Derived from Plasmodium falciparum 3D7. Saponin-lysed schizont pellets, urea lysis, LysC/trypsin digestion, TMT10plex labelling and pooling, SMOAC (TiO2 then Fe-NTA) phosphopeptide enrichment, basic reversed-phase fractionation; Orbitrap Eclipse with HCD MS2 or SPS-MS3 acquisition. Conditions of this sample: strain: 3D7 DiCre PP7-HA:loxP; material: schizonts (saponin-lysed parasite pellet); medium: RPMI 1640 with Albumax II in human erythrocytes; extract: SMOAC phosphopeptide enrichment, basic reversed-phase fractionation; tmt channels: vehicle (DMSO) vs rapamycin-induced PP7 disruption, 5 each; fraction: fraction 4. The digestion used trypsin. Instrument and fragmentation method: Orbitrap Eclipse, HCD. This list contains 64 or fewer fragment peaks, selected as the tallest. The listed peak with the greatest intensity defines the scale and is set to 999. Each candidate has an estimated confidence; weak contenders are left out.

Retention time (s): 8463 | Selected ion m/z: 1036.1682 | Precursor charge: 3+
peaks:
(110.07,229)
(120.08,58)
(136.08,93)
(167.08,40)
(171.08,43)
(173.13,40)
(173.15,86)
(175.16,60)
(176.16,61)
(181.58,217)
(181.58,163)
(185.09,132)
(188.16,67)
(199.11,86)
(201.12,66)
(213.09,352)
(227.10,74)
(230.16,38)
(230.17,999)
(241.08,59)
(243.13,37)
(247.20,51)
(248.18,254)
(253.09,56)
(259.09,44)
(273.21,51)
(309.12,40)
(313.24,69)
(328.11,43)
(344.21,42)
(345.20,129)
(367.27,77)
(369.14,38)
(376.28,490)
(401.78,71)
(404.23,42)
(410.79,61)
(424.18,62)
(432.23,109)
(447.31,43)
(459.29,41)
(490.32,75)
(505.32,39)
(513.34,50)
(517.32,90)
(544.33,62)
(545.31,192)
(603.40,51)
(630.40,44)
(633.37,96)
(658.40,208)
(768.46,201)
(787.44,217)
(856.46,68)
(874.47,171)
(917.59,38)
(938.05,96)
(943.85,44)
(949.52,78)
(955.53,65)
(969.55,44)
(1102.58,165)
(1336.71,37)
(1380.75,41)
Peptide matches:
#1 (tmt)-DSLLESIDM(ox)S(ph)VLDSNFDS(ph)K(tmt)K(tmt) - moderate
#2 (tmt)-DSLLESIDM(ox)S(ph)VLDS(ph)NFDSK(tmt)K(tmt) - very low
#3 (tmt)-DSILESIDM(ox)S(ph)VLDS(ph)NFDSK(tmt)K(tmt) - very low
Protein match: Kelch protein K13 (PF3D7_1343700, Q8IDQ2)
Protein's organism: Plasmodium falciparum
Neutral mass: 3105.483 Da
Annotation, taking the likeliest candidate:
immonium F: 120.08
whole tag: 230.17
b1: 345.20
y2²⁺: 367.27
y1: 376.28
y3-H3PO4²⁺: 401.78
a2: 404.23
b2: 432.23
y4-H3PO4²⁺: 459.29
a3: 517.32
b3: 545.31
a4: 630.40
y7-H3PO4²⁺: 633.37
b4: 658.40
b5: 787.44
b6-H2O: 856.46
b6: 874.47
y4-H3PO4: 917.59
b7-H2O: 969.55
b8: 1102.58
y8-H3PO4: 1380.75